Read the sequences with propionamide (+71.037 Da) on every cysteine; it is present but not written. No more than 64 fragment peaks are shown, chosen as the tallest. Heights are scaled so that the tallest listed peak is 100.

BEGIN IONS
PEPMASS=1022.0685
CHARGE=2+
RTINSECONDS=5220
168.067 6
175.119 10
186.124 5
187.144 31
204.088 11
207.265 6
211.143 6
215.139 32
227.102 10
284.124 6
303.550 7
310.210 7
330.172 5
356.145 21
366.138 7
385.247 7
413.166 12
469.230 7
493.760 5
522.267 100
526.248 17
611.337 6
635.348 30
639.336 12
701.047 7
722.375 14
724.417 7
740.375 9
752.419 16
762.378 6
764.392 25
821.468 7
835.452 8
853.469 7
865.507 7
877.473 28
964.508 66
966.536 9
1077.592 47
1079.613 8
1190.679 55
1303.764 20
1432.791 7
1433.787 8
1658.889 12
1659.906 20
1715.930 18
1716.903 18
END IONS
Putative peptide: TLLGPEEILLSIEIPYSR [99%]
Molecular formula: C94H155N21O29
Precursor mass error: -3.7 ppm
Explained intensity: 80%
Bonds covered: 13 of 17
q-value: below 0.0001
Protein match: Xanthine dehydrogenase/oxidase (XDH, P80457)
Location: 396-413
Species: Bos taurus
Stretches of unproven order: T1-L2, P5-E6, P15-S17
Annotation: 175.119 -> y1+ | 187.144 -> a2+ | 211.143 -> int. IP | 215.139 -> b2+ | 227.102 -> int. PE | 284.124 -> int. GPE | 310.210 -> b3-H2O+ | 356.145 -> int. PEE | 385.247 -> b4+ | 413.166 -> int. GPEE | 469.230 -> int. PEEI | 522.267 -> y4+ | 611.337 -> b6+ | 635.348 -> y5+ | 722.375 -> b7-H2O+ | 740.375 -> b7+ | 764.392 -> y6+ | 835.452 -> b8-H2O+ | 853.469 -> b8+ | 877.473 -> y7+ | 964.508 -> y8+ | 966.536 -> b9+ | 1077.592 -> y9+ | 1190.679 -> y10+ | 1303.764 -> y11+ | 1432.791 -> y12+ | 1433.787 -> y12+ iso1 | 1658.889 -> y14+ | 1659.906 -> y14+ iso1 | 1715.930 -> y15+

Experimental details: This sample is of Bos taurus origin. Recorded for this sample: strain: German Holstein; material: kidney cortex and medulla; medium: total mixed ration, 15% crude protein. Protein digestion was performed with trypsin. The spectra were recorded on Q Exactive HF.